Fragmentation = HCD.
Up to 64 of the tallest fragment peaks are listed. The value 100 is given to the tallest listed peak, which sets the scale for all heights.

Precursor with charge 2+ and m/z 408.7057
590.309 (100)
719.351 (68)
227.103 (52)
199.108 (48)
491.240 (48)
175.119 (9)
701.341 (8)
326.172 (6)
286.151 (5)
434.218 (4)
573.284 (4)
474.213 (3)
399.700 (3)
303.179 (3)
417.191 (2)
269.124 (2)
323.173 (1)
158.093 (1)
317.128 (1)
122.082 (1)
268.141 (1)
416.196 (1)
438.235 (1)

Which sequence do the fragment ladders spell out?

Precursor m/z = 408.7057, charge = 2+, neutral mass = 815.397 Da.

y ladder from the C-terminus, baseline water + proton = 19.018:
y1 175.119: +156.101 = R
y2 303.179: +128.060 = Q
y3 434.218: +131.039 = M
y4 491.240: +57.022 = G
y5 590.309: +99.069 = V
y6 719.351: +129.042 = E
Subtract the last y ion from the whole peptide (MH+): 97.05 = P

b series, N-terminal residue first, counted from a proton (1.007):
b2 227.103: +226.096 = a gap (could be E + P, in either order)
b3 326.172: +99.069 = V

Match = PEVGMQR, mass (calc.) = 815.396 Da.

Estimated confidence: 0.99
Annotated peaks: y(1)-NH3 = 158.093, y(1) = 175.119, a(2) = 199.108, b(2) = 227.103, y(2)-NH3 = 286.151, y(2) = 303.179, internal GMQ = 317.128, b(3) = 326.172, p-H2O 2+ = 399.700, internal VGMQ = 416.196, y(3)-NH3 = 417.191, y(3) = 434.218, y(4)-NH3 = 474.213, y(4) = 491.240, y(5)-NH3 = 573.284, y(5) = 590.309, y(6)-H2O = 701.341, y(6) = 719.351